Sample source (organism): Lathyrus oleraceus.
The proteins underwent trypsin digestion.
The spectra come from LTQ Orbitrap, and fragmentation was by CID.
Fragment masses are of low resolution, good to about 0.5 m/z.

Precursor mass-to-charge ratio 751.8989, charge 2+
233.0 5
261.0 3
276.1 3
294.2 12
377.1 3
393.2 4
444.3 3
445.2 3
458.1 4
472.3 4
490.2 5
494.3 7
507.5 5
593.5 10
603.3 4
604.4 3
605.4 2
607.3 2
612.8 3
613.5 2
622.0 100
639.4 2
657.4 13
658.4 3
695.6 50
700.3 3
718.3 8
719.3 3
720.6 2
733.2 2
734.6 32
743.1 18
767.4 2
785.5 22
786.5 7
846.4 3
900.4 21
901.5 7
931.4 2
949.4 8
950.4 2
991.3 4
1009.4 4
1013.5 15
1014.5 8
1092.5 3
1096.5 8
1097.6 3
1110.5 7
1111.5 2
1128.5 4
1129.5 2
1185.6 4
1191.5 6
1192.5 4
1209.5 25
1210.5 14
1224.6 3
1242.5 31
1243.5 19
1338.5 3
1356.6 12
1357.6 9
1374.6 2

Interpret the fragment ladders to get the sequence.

The precursor is at m/z 751.8989, its charge is 2+, and its neutral mass is 1501.783 Da.

Starting from water plus a proton (19.018), the y series reads from the C-terminus:
y2 294.2: +275.2 = a gap, perhaps F + K/Q, or K/Q + M(+15.99)
y3 393.2: +99.0 = V
y4 494.3: +101.1 = T
y5 657.4: +163.1 = Y
y6 785.5: +128.1 = K/Q
y7 900.4: +114.9 = D
y8 1013.5: +113.1 = L/I
y9 1128.5: +115.0 = D
y10 1185.6: +57.1 = G
y11 1242.5: +56.9 = G
Step from the last y ion to MH+: 260.3 = a gap, perhaps E + M, or F + L/I, or L/I + M(+15.99), or P + Y

Starting from a proton (1.007), the b series reads from the N-terminus:
b2 261.0: +260.0 = a gap, perhaps E + M, or F + L/I, or L/I + M(+15.99), or P + Y
b 490.2: +229.2 = a gap, perhaps D + N, or K/Q + T
b 603.3: +113.1 = L/I
b 718.3: +115.0 = D
b 846.4: +128.1 = K/Q
b 1009.4: +163.0 = Y
b 1209.5: +200.1 = a gap, perhaps A + E, or C + P, or L/I + S, or T + V
b 1356.6: +147.1 = F
From: last b ion; to: whole peptide (MH+ - H2O); difference: 128.2 = K/Q

Together the steps give {260.0}GGDLD(K/Q)YTVF(K/Q), with each open stretch written as its mass. I and L are not distinguished.

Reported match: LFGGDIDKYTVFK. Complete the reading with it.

LF weighs 260.152, for the gap of 260.0.
Calculated mass 1501.782 Da; observed 1501.783 Da.

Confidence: 99%
Labelled peaks: 233.0 a2; 261.0 b2; 276.1 y2-H2O; 294.2 y2; 393.2 y3; 472.3 b5-H2O; 490.2 b5; 494.3 y4; 593.5 y10(2+); 603.3 b6; 622.0 y11(2+); 657.4 y5; 658.4 y5 13C; 695.6 y12(2+); 700.3 b7-H2O; 718.3 b7; 719.3 b7 13C; 743.1 parent-H2O(2+); 767.4 y6-H2O; 785.5 y6; 786.5 y6 13C; 846.4 b8; 900.4 y7; 901.5 y7 13C; 991.3 b9-H2O; 1009.4 b9; 1013.5 y8; 1014.5 y8 13C; 1092.5 b10-H2O; 1128.5 y9; 1129.5 y9 13C; 1185.6 y10; 1191.5 b11-H2O; 1209.5 b11; 1210.5 b11 13C; 1224.6 y11-H2O; 1242.5 y11; 1243.5 y11 13C; 1356.6 b12; 1357.6 b12 13C